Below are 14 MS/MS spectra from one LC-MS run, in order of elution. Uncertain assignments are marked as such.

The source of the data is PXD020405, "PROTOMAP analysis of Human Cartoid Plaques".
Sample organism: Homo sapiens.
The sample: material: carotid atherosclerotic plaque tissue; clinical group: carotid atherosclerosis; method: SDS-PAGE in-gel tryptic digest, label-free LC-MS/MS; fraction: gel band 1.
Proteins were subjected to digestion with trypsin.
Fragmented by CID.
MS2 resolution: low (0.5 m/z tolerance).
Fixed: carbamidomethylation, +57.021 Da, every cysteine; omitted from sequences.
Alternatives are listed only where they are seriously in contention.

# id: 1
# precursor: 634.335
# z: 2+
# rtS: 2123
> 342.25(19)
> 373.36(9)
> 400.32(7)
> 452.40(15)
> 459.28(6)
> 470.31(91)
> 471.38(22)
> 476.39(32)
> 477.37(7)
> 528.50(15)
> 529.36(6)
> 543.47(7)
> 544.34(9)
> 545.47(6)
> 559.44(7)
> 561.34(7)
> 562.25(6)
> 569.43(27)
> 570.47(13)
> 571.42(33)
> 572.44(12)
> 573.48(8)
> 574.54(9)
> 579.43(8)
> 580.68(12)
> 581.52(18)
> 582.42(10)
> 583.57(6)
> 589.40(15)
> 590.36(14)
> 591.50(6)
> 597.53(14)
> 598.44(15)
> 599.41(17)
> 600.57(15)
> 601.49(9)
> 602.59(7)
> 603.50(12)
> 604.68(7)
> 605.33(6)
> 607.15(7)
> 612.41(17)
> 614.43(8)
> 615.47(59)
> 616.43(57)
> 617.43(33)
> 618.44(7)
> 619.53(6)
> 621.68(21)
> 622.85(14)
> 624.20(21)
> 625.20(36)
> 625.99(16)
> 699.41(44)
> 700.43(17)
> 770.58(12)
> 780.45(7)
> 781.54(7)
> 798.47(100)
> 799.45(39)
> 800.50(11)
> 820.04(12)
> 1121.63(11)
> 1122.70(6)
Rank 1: RP(ox)GTAAEVPPEK
Posterior probability: 70%
Fragment matches: {"y3": 373.36, "y4": 470.31, "y5": 569.43, "b7": 699.41, "b8": 798.47, "b11": 1121.63, "b8-H2O": 780.45, "b8-NH3": 781.54, "a4": 400.32, "p-H2O^2+": 625.20, "y4 13C": 471.38, "b7 13C": 700.43, "b8 13C": 799.45, "b11 13C": 1122.70}

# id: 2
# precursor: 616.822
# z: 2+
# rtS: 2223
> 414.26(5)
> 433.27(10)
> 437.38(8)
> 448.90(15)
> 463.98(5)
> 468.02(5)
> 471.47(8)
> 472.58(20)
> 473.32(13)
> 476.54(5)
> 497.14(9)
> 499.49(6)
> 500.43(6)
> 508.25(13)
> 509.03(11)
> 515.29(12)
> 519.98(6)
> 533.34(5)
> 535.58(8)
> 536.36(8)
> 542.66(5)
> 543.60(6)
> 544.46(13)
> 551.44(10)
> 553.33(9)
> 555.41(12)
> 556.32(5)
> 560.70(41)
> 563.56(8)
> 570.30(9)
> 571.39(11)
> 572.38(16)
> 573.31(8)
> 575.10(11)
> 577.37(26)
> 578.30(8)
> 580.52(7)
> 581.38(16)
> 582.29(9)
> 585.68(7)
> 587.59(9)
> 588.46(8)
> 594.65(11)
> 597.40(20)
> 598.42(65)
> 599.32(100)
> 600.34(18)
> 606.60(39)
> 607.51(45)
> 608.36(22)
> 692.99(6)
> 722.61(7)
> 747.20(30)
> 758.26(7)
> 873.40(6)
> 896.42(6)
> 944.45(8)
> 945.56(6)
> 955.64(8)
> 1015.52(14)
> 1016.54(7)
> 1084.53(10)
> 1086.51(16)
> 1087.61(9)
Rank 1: RP(ox)GGSYPAAAAAK
Posterior probability: 50%
Fragment matches: {"y7": 599.32, "b9": 873.40, "b10": 944.45, "b11": 1015.52, "b12": 1086.51, "y5-NH3": 414.26, "p-H2O^2+": 607.51, "y7 13C": 600.34, "b11 13C": 1016.54, "b12 13C": 1087.61}

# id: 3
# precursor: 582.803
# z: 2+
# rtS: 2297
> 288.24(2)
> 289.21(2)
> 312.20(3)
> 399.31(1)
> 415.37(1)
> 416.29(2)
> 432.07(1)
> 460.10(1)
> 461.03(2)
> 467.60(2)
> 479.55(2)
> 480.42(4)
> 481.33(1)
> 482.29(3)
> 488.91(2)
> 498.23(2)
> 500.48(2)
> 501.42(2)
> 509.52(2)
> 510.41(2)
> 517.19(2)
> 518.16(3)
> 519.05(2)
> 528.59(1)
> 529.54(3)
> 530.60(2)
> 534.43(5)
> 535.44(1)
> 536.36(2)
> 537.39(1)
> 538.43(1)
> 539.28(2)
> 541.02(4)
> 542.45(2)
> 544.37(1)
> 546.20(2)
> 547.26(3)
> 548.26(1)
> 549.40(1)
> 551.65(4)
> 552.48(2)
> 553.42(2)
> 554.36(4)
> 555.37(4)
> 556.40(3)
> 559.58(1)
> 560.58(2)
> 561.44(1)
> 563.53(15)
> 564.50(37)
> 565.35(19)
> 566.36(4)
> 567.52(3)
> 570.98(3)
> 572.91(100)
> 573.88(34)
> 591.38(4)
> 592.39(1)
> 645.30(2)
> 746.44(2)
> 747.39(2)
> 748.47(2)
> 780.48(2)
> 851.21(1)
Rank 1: ETGEHLVH(ox)VK
Posterior probability: 40%
Fragment matches: {"y4": 498.23, "b5": 554.36, "y4-H2O": 480.42, "b5-H2O": 536.36, "y4-H2O 13C": 481.33}

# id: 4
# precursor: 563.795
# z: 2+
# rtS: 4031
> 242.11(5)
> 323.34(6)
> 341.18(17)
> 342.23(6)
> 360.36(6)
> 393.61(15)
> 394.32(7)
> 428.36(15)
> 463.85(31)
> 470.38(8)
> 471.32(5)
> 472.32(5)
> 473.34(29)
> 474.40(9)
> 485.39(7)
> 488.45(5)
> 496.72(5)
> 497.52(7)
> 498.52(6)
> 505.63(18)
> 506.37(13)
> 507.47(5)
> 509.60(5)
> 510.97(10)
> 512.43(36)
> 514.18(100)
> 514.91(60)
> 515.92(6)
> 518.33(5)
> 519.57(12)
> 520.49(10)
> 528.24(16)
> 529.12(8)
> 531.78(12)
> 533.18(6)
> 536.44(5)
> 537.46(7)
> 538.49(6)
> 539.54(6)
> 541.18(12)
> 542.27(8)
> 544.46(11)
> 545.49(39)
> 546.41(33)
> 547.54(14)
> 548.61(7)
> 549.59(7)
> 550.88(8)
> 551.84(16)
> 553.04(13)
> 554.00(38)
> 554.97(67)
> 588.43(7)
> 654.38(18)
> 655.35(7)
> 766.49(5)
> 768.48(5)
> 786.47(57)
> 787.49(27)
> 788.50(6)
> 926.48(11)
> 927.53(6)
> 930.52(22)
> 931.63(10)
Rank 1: VPGSPTN(deam)LANR
Posterior probability: 95%
Fragment matches: {"y3": 360.36, "y4": 473.34, "y5": 588.43, "y7": 786.47, "y9": 930.52, "y10^2+": 514.18, "b4": 341.18, "b7": 654.38, "y7-H2O": 768.48, "b4-H2O": 323.34, "p-H2O^2+": 554.97, "y4 13C": 474.40, "b7 13C": 655.35, "y7 13C": 787.49, "y9 13C": 931.63}

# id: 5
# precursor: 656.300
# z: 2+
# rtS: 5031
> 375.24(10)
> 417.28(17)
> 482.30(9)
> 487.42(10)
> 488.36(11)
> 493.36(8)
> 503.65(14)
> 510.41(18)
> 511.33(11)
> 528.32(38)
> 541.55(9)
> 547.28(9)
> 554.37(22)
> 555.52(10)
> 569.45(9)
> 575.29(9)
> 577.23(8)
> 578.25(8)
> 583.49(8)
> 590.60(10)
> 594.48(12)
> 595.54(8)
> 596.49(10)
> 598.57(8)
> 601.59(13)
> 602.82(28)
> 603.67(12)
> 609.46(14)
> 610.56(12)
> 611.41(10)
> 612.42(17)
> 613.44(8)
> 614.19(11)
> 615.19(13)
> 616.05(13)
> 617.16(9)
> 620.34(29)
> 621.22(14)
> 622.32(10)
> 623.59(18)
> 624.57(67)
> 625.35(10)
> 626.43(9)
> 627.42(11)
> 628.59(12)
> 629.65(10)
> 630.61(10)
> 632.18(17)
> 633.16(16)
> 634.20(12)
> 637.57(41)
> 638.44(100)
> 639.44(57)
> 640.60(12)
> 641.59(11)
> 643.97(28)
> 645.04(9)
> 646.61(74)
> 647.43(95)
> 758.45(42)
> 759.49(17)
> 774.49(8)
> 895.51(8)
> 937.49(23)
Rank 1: unidentified

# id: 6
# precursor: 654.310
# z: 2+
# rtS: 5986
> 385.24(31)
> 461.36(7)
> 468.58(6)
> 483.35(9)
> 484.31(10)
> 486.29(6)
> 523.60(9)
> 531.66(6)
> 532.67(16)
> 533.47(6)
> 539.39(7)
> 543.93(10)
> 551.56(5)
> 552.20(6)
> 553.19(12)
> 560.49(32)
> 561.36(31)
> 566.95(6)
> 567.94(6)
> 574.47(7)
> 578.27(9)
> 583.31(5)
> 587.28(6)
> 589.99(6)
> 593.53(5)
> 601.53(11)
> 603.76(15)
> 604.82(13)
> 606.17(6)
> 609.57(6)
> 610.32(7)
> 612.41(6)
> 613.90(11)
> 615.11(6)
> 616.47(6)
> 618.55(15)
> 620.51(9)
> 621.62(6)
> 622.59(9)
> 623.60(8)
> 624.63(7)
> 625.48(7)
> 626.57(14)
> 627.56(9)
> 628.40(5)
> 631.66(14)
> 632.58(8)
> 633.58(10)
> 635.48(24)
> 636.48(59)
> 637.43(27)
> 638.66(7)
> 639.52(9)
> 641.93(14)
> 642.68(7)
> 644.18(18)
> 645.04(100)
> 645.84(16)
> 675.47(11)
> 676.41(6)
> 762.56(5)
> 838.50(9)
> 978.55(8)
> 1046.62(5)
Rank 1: GEGP(ox)EFDVNLSK
Posterior probability: 60%
Fragment matches: {"y4": 461.36, "y5": 560.49, "y6": 675.47, "b5": 486.29, "p-H2O^2+": 645.04, "y6 13C": 676.41}

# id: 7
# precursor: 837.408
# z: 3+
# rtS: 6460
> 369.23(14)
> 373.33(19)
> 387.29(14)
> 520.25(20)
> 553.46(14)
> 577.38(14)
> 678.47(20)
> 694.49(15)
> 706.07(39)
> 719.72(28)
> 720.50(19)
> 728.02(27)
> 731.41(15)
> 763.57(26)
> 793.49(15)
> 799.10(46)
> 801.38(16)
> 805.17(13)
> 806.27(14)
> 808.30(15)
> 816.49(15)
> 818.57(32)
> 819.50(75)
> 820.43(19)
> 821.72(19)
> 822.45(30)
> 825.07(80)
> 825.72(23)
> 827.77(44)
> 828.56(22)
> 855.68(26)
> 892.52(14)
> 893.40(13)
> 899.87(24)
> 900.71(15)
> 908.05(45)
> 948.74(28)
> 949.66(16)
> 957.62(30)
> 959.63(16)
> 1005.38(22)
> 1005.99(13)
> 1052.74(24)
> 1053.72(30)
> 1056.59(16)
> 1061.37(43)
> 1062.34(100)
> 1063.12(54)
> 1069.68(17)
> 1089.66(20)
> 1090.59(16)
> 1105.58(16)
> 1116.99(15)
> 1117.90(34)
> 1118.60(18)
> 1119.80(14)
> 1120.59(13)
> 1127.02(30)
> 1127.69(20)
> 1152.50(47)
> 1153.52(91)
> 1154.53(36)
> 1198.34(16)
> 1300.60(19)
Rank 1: none found

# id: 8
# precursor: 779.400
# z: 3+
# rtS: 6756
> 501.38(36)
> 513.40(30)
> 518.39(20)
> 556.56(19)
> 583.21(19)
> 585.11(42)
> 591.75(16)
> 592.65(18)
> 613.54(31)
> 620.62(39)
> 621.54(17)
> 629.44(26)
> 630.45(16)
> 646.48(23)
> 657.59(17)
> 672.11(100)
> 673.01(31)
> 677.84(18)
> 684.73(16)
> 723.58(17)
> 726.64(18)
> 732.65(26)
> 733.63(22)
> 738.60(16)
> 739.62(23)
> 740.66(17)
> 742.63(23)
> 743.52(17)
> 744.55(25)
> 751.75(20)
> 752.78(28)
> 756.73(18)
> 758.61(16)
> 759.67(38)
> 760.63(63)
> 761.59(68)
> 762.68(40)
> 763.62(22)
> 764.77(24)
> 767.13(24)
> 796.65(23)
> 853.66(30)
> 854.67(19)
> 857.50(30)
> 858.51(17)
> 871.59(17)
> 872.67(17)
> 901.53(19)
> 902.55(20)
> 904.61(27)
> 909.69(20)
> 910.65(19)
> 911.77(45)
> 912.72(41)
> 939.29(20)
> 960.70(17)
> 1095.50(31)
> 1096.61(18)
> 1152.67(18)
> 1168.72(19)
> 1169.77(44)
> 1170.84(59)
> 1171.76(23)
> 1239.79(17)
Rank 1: no peptide assigned

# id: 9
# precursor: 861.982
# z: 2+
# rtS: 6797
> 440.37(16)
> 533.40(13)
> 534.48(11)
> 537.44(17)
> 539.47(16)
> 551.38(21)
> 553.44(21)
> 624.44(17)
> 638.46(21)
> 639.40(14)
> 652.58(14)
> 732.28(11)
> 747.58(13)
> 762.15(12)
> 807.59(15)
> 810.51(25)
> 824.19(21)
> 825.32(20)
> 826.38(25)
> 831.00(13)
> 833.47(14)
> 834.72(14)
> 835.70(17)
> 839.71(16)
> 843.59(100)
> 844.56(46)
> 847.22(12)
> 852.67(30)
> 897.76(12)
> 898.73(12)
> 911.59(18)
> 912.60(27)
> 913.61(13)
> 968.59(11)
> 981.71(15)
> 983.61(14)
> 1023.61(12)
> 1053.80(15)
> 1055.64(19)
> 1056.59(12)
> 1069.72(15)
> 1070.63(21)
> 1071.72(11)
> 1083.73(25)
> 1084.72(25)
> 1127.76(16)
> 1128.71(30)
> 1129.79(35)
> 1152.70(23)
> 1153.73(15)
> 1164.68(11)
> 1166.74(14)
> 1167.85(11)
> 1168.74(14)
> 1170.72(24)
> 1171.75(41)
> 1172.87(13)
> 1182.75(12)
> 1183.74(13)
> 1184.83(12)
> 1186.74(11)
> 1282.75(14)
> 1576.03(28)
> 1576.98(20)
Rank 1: IQVVVLSASDASPPP(ox)VK
Posterior probability: 25%
Other contenders: IQVVVLSASDASPP(ox)PVK (25%); IQVVVLSASDASP(ox)PPVK (15%)
Positional isomers that this scan does not fully resolve.
Fragment matches, assuming the first: {"y5": 553.44, "y8": 826.38, "b4": 440.37, "b5": 539.47, "b6": 652.58, "b8": 810.51, "b9": 897.76, "b11": 1083.73, "b12": 1170.72, "y12-H2O": 1166.74, "b12-H2O": 1152.70, "a6": 624.44, "p-H2O^2+": 852.67, "y12-H2O 13C": 1167.85}

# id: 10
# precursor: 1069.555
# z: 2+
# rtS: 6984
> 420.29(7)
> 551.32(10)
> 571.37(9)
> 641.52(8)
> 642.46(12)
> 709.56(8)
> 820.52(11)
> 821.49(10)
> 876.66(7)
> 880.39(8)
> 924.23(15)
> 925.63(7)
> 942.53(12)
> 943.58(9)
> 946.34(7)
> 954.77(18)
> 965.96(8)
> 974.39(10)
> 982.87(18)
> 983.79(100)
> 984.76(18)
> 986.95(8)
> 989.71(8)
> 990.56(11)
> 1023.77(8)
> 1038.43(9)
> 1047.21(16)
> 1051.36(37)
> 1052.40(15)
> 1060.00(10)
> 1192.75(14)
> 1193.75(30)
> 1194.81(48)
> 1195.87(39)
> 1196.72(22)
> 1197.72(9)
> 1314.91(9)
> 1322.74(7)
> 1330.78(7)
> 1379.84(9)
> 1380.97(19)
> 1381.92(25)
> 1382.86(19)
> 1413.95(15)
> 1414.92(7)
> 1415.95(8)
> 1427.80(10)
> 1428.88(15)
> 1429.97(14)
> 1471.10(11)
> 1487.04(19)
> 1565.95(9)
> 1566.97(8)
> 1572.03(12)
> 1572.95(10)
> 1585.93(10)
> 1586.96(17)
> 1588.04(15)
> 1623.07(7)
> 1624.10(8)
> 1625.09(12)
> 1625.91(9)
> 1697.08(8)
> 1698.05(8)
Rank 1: ASAHAITGPP(ox)TELITSEVTAR
Posterior probability: 25%
Other contenders: ASAHAITGP(ox)PTELITSEVTAR (15%)
Positional isomers that this scan does not fully resolve.
Fragment matches, assuming the first: {"y8": 876.66, "y9": 989.71, "y14": 1487.04, "b6": 551.32, "b8": 709.56, "b20^2+": 982.87, "y12-H2O": 1314.91, "y18-H2O^2+": 946.34, "b5-H2O": 420.29}

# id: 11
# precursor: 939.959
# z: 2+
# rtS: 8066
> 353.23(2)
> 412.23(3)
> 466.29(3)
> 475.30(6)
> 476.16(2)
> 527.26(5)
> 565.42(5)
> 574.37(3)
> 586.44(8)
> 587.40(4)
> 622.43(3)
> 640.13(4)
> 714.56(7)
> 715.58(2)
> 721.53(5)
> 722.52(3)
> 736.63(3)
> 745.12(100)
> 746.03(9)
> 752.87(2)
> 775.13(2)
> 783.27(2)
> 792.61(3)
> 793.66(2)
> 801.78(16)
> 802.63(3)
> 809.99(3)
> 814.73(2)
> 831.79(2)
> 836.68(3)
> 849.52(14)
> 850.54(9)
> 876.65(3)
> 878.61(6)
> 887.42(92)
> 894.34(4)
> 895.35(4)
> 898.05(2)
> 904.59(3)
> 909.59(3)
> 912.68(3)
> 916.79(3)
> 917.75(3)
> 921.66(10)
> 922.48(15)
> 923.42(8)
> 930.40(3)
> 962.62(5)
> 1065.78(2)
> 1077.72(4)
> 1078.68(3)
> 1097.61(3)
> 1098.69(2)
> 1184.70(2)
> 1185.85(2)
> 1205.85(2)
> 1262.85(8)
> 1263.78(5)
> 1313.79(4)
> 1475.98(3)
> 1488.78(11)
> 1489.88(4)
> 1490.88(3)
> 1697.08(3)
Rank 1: EFLPEGQ(deam)DIGAFVAEQK
Posterior probability: 70%
Fragment matches: {"y4": 475.30, "y5": 574.37, "y6": 721.53, "y7": 792.61, "y8": 849.52, "y9": 962.62, "y10": 1077.72, "y14^2+": 745.12, "y15^2+": 801.78, "y4 13C": 476.16, "y6 13C": 722.52, "y8 13C": 850.54, "y10 13C": 1078.68}

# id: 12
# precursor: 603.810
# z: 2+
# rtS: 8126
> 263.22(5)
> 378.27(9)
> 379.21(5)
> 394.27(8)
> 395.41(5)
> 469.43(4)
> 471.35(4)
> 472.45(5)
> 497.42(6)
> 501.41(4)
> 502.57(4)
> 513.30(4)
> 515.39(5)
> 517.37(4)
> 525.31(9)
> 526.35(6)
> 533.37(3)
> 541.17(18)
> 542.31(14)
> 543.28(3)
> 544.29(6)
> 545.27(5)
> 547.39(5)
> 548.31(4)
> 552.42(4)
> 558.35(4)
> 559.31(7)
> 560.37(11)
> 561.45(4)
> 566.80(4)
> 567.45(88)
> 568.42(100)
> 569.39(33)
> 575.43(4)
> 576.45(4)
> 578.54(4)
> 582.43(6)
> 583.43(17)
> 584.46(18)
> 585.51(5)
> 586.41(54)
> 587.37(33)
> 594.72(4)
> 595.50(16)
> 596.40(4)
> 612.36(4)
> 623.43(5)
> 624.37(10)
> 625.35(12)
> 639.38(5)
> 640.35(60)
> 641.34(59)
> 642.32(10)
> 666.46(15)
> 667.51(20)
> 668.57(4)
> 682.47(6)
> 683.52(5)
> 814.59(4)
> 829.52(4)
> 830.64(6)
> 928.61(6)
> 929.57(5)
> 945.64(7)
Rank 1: unknown

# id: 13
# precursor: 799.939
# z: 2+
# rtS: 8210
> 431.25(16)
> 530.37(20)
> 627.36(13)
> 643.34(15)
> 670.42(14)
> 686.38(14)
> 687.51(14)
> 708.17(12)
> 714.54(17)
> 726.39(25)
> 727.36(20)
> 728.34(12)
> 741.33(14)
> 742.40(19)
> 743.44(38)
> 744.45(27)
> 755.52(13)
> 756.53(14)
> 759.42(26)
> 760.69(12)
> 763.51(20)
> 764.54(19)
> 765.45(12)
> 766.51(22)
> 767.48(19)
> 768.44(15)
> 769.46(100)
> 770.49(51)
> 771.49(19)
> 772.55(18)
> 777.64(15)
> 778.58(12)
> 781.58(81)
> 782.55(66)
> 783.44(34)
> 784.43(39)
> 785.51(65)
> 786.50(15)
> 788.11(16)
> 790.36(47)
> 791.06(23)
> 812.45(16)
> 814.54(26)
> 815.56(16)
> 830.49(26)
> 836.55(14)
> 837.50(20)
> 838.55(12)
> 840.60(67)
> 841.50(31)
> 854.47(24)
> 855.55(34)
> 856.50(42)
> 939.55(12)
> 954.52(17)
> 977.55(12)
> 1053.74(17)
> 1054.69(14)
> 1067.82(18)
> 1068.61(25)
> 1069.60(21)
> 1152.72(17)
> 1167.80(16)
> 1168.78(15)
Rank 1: unassigned

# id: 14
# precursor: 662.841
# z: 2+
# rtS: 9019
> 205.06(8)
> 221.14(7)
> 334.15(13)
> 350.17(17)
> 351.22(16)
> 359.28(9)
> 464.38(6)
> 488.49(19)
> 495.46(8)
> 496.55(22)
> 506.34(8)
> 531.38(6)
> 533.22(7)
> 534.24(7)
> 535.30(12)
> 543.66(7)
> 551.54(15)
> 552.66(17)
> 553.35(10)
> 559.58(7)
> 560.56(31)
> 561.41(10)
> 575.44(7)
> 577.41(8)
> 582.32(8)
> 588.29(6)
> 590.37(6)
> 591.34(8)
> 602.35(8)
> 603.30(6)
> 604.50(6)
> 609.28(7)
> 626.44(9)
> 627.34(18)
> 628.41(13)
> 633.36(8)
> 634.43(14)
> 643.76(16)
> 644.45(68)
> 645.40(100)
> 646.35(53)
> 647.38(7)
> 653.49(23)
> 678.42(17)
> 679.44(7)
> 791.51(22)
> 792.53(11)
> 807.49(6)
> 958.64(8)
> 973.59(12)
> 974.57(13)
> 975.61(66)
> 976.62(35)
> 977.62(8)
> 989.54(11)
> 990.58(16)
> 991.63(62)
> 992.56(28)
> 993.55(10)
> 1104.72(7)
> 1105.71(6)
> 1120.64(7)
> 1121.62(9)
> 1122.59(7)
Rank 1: GFEP(ox)TLEALFGK
Posterior probability: 45%
Fragment matches: {"y4": 464.38, "y5": 535.30, "y9": 991.63, "y9^2+": 496.55, "y10": 1120.64, "y11^2+": 634.43, "b2": 205.06, "b3": 334.15, "b9": 974.57, "b10": 1121.62, "y9-H2O": 973.59, "a6": 633.36, "y9 13C": 992.56, "b10 13C": 1122.59}